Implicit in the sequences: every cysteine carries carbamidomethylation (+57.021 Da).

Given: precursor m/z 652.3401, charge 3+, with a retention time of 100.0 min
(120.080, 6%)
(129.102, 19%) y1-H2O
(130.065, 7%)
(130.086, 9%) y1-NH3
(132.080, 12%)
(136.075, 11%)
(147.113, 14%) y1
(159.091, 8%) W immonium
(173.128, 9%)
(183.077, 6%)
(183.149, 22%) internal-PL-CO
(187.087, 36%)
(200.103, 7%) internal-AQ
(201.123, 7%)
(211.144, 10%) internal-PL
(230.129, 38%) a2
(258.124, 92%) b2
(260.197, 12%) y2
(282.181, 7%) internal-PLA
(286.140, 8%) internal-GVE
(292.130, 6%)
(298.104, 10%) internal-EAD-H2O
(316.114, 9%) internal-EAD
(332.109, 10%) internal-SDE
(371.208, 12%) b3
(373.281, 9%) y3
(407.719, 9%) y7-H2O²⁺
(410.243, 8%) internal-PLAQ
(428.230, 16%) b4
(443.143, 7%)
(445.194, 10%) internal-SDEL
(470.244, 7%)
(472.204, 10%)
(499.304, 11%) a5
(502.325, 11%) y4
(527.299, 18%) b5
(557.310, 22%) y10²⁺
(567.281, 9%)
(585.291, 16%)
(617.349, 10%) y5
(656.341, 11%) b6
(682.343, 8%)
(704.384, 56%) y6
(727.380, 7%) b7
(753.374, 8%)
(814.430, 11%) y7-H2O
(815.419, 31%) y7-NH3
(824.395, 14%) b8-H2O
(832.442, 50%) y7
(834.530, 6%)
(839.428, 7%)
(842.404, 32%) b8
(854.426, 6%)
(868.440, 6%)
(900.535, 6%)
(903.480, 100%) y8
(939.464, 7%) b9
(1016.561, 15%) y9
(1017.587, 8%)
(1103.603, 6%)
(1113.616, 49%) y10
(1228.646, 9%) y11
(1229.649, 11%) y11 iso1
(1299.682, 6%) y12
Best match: AWLGVEADPLAQSDELLK - confident, 99%
Modifications: none | Elemental formula: C88H139N21O29 | Theoretical neutral mass: 1954.0048 Da | Intensity explained: 80% | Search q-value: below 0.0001 | Source protein: Protein RETICULATA-RELATED 1, chloroplastic (KIW84_056920, A0A9D5ALS9) | Taxon: Pisum sativum | Precursor neutral mass: 1953.998 Da | Order not fixed by the main ion series: A1-W2

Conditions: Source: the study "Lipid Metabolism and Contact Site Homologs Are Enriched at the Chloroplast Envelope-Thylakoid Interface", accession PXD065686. The sample was obtained from Lathyrus oleraceus. Sample conditions: material: chloroplast membrane fraction; extract: sucrose gradient membrane fraction, in-gel tryptic digest. The peptides come from proteins digested with trypsin. The mass spectrometer used for acquisition was Orbitrap Eclipse.